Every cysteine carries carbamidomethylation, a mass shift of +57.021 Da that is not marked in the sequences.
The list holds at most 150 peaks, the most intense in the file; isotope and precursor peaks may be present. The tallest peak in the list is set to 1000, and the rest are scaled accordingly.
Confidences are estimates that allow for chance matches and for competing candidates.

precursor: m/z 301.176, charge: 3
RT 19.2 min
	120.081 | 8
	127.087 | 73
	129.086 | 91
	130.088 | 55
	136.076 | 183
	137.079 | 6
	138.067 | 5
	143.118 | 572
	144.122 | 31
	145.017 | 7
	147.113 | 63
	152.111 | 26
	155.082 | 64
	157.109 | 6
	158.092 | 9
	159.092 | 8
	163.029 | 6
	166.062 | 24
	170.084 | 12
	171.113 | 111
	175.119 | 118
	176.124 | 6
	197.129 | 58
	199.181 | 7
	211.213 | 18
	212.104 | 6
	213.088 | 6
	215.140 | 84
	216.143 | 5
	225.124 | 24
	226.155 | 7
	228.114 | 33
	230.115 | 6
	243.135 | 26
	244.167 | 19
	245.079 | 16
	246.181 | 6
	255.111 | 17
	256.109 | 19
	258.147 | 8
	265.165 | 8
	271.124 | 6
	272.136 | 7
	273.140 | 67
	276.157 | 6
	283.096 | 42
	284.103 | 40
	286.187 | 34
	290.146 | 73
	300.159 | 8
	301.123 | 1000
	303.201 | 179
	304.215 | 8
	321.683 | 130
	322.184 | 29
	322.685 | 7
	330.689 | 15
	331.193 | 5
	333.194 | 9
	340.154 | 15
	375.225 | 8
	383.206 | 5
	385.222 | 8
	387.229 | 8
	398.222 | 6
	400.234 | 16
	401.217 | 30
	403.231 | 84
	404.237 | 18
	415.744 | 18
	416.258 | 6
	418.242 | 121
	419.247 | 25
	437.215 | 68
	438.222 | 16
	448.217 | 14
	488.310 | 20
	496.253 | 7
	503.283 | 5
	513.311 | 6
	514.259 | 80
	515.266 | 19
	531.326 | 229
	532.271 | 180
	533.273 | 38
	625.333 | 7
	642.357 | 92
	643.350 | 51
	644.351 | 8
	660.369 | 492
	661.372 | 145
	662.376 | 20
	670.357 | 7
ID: AGIEIDRK, near certain, 99%
PTMs: none | Formula: C38H68N12O13 | Intensity explained: 31% | Backbone bonds with an ion: 7 of 7 | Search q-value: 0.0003 | Protein: Large ribosomal subunit protein bL20 (rplT, Q57AE2)
Fragment assignments: 147.113 -> y1, 152.111 -> y2++, 418.242 -> y3, 531.326 -> y4, 660.369 -> y5, 330.689 -> y5++, 387.229 -> y6++, 415.744 -> y7++, 130.088 -> y1-NH3, 286.187 -> y2-NH3, 400.234 -> y3-H2O, 401.217 -> y3-NH3, 513.311 -> y4-H2O, 642.357 -> y5-H2O, 321.683 -> y5-H2O++, 385.222 -> IDR internal, 514.259 -> EIDR internal, 322.184 -> y5-H2O++ isotope, 322.685 -> y5-H2O++ 2nd isotope, 331.193 -> y5++ isotope, 419.247 -> y3 isotope, 515.266 -> EIDR internal isotope, 661.372 -> y5 isotope, 662.376 -> y5 2nd isotope

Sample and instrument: The sample under study is from Brucella abortus. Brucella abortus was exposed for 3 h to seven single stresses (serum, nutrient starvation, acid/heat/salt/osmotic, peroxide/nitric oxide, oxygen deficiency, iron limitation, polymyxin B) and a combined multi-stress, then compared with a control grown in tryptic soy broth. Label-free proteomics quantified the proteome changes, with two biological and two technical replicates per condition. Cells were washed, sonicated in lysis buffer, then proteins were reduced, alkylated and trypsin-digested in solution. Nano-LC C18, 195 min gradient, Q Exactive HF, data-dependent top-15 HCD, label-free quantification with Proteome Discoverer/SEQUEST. Protease used: trypsin.